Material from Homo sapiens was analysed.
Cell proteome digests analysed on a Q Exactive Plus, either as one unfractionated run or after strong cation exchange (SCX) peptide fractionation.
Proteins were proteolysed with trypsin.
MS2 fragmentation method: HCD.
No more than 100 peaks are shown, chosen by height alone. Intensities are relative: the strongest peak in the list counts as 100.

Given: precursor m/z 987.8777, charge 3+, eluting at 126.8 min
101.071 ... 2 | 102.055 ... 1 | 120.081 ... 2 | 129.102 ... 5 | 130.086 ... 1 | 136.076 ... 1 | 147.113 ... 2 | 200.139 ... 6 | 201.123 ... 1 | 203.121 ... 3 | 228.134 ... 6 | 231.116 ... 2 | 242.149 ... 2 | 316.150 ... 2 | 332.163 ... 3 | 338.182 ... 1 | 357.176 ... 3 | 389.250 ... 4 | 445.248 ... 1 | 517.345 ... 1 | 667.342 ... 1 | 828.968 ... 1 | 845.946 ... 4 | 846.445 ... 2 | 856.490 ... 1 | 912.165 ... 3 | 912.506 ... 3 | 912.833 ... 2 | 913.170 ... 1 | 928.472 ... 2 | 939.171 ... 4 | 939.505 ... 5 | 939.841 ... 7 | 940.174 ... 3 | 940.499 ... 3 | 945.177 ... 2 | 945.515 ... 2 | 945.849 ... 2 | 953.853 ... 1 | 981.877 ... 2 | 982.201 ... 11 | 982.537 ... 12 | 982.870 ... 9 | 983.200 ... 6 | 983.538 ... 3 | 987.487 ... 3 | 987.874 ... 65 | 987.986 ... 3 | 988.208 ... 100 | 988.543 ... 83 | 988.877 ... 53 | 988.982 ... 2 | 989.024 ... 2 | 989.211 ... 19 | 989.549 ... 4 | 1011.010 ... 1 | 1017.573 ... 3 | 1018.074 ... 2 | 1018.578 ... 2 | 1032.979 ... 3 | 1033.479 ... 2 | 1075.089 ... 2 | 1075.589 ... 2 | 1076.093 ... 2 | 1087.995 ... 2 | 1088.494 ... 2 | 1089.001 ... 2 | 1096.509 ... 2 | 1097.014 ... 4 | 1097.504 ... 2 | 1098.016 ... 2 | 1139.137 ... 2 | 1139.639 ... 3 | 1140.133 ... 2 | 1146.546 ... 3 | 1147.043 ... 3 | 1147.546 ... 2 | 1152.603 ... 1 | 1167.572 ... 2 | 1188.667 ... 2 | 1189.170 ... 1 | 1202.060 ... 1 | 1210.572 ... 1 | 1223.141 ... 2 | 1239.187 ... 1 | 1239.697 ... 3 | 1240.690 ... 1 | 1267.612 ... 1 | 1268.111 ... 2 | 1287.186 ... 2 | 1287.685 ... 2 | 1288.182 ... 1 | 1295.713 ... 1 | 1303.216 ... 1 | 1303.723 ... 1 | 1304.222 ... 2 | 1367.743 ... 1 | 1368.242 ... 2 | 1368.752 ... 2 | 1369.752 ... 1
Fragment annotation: 988.208 -> precursor^3 isotope, 988.543 -> precursor^3 2nd isotope, 987.874 -> precursor^3, 988.877 -> precursor^3 3rd isotope, 982.537 -> precursor-17^3 isotope, 982.201 -> precursor-17^3, 982.870 -> precursor-17^3 2nd isotope, 983.200 -> precursor-17^3 3rd isotope, 200.139 -> a2, 228.134 -> b2, 129.102 -> y1-18, 389.250 -> y4, 845.946 -> b14^2, 1139.639 -> y20^2 isotope, 912.165 -> y24^3, 1017.573 -> y18^2, 912.506 -> y24^3 isotope, 1239.697 -> y22^2 isotope, 357.176 -> b3, 1018.074 -> y18^2 isotope, 1139.137 -> y20^2, 147.113 -> y1, 912.833 -> y24^3 2nd isotope, 1368.242 -> y24^2 isotope, 1140.133 -> y20^2 2nd isotope, 1223.141 -> b21^2, 1287.186 -> b22^2, 981.877 -> precursor-18^3, 1368.752 -> y24^2 2nd isotope, 1075.589 -> y19^2 isotope, 242.149 -> int LQ, 1075.089 -> y19^2, 1304.222 -> y23^2 2nd isotope, 1287.685 -> b22^2 isotope, 1018.578 -> y18^2 2nd isotope, 1076.093 -> y19^2 2nd isotope, 846.445 -> b14^2 isotope, 101.071 -> immonium Q, 928.472 -> b8, 1188.667 -> y21^2, 1303.216 -> y23^2, 1288.182 -> b22^2 2nd isotope, 517.345 -> y5, 1239.187 -> y22^2, 913.170 -> y24^3 3rd isotope, 130.086 -> y1-17, 201.123 -> int TV, 1367.743 -> y24^2, 1189.170 -> y21^2 isotope, 1303.723 -> y23^2 isotope, 102.055 -> immonium E, 667.342 -> b6-18
Suggested sequence: NLEQTVKDLQHRLDEAEQLALKGGKK, high
Modified residues: none; Calculated monoisotopic mass: 2960.6043 Da; Precursor mass error: +2.3 ppm; Explained intensity: 78%; Cleavages seen: 11 of 25; Precursor neutral mass: 2960.611 Da